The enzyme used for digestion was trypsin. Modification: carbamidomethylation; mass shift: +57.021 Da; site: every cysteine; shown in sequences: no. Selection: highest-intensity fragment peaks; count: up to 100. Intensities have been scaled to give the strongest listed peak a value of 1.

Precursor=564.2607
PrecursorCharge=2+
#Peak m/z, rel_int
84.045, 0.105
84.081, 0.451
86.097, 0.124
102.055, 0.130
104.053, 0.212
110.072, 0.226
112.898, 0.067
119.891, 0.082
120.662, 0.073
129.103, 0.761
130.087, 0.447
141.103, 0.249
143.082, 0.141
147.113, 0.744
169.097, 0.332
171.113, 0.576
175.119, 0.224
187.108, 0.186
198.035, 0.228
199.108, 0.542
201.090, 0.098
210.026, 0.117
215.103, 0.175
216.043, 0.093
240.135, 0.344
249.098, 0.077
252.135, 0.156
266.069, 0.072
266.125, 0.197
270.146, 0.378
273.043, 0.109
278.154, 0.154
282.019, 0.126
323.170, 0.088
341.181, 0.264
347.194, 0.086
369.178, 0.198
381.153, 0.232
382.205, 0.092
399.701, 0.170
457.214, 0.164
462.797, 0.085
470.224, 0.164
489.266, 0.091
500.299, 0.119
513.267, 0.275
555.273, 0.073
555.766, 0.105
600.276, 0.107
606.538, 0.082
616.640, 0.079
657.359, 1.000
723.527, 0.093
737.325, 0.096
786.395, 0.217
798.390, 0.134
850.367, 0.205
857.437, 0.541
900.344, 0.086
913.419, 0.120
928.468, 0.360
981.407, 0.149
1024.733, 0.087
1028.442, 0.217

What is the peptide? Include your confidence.
* VDDNRYSMK (99%)

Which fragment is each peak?
y1-H2O 129.103, y1 147.113, immonium K-NH3 84.081, y1-NH3 130.087, y8 1028.442, immonium M 104.053, b7 850.367, a2 187.108, b2 215.103, y6++ 399.701, y7++ 457.214, y2 278.154, b8 981.407, y6 798.390, y7 913.419, b5 600.276